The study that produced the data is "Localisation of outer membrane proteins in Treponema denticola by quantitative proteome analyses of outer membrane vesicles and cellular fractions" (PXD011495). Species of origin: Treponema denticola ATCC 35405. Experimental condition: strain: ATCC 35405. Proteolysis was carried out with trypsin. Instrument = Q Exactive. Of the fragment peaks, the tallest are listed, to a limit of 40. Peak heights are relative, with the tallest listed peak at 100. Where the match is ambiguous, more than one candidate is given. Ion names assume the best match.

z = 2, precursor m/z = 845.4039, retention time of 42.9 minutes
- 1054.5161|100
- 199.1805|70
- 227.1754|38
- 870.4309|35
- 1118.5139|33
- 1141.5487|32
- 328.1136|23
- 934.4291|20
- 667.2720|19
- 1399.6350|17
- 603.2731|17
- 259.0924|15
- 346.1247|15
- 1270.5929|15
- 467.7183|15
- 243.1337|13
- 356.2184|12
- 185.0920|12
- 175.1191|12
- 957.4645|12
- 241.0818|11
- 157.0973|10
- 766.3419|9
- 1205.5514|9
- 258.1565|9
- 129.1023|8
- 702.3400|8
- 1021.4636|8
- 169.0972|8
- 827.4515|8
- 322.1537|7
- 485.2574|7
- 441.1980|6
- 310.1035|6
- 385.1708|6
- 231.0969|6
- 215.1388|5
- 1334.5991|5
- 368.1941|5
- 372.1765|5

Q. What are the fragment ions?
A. 157.0973 [int(SP-CO)] | 169.0972 [int(PA)] | 175.1191 [y1] | 185.0920 [int(SP)] | 199.1805 [a2] | 215.1388 [int(IE-CO)] | 227.1754 [b2] | 231.0969 [int(EE-CO)] | 241.0818 [int(EE-H2O)] | 243.1337 [int(IE)] | 258.1565 [y2-CH4SO] | 259.0924 [int(EE)] | 322.1537 [y2] | 328.1136 [int(EES-H2O)] | 346.1247 [int(EES)] | 356.2184 [b3] | 372.1765 [int(IEE)] | 467.7183 [y8²⁺] | 485.2574 [b4] | 603.2731 [y11²⁺] | 667.2720 [y5] | 702.3400 [y6-CH4SO] | 766.3419 [y6] | 870.4309 [y8-CH4SO] | 934.4291 [y8] | 957.4645 [y9-CH4SO] | 1021.4636 [y9] | 1054.5161 [y10-CH4SO] | 1118.5139 [y10] | 1141.5487 [y11-CH4SO] | 1205.5514 [y11] | 1270.5929 [y12-CH4SO] | 1334.5991 [y12] | 1399.6350 [y13-CH4SO]

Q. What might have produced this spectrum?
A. LIEESPSPAVSEEM(ox)R [99%]

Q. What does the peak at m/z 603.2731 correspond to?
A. The identity of the m/z 603.2731 peak is y11²⁺: the last 11 residues (SPSPAVSEEMR), charge 2+.

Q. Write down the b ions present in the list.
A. b2, b3 and b4.

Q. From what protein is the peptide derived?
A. biotin carboxylase (accC, Q73Q53), residues 238 to 252.

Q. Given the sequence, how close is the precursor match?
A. The theoretical value, m/z 845.4036, yields a relative error of +0.3 ppm.